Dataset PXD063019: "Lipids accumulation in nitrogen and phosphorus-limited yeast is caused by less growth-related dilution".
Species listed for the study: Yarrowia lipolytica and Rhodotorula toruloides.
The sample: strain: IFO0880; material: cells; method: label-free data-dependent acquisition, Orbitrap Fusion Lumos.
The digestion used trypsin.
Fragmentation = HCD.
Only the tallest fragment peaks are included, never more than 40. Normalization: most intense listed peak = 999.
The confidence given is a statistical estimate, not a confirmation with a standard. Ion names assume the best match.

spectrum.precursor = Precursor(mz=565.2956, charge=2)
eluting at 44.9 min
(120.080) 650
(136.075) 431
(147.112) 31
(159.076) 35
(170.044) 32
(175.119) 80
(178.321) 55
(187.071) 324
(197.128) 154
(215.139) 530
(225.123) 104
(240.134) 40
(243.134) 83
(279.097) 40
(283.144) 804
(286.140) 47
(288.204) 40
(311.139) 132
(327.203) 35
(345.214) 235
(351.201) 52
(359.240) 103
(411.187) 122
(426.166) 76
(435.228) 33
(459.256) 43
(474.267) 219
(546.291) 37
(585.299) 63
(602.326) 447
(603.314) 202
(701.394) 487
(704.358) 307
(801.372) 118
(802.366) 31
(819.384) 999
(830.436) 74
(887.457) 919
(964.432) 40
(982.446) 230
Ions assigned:
| m/z | ion |
|---|---|
| 175.119 | y1 +R |
| 288.204 | y2 +L |
| 359.240 | y3 +A |
| 474.267 | y4 +D |
| 602.326 | y5 +Q |
| 701.394 | y6 +V |
| 351.201 | y6²⁺ |
| 830.436 | y7 +E |
| 887.457 | y8 +G |
| 243.134 | b2 +EI |
| 585.299 | y5-NH3 |
| 435.228 | y8-H2O²⁺ |
| 225.123 | b2-H2O |
| 411.187 | b4-H2O |
| 215.139 | a2 |
| 286.140 | int(GEV) |
ID: EIGEVQDALR
Estimated confidence: 99%
Modified residues: none
Molecular formula: C47H80N14O18
Calculated monoisotopic mass: 1128.5775 Da
Precursor error: -0.8 ppm
Intensity explained: 40%
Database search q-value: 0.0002
Measured neutral mass: 1128.577 Da
Stretches of unproven order: E1-I2